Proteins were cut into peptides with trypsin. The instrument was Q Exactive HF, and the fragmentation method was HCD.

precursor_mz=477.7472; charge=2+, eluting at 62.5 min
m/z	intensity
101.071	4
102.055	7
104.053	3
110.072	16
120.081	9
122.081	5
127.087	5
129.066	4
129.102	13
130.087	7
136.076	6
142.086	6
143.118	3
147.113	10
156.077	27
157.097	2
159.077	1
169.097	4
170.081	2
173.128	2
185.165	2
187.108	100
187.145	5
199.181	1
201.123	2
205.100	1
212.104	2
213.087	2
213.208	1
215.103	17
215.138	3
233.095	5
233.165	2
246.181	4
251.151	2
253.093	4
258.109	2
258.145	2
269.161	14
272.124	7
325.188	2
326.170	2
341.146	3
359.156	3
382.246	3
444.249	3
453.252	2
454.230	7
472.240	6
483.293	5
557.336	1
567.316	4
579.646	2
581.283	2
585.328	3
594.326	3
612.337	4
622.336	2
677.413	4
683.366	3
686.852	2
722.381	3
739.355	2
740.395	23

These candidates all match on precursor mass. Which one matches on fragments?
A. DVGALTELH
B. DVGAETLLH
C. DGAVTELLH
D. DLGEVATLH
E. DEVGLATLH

B, which is DVGAETLLH. How many b and y ions does each candidate match? 7 for A, 9 for B, 4 for C, 2 for D and 2 for E.

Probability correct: 0.99
Marked peaks:
156.08	y1
269.16	y2
382.25	y3
483.29	y4
612.34	y5
683.37	y6
740.40	y7
215.10	b2
272.12	b3
251.15	y2-H2O
594.33	y5-H2O
722.38	y7-H2O
187.11	a2
101.07	internal GA-CO
129.07	internal GA
129.10	internal VG-CO
157.10	internal VG
187.15	internal TL-CO
215.14	internal TL
258.11	internal GAE
359.16	internal GAET
102.06	imm E
110.07	imm H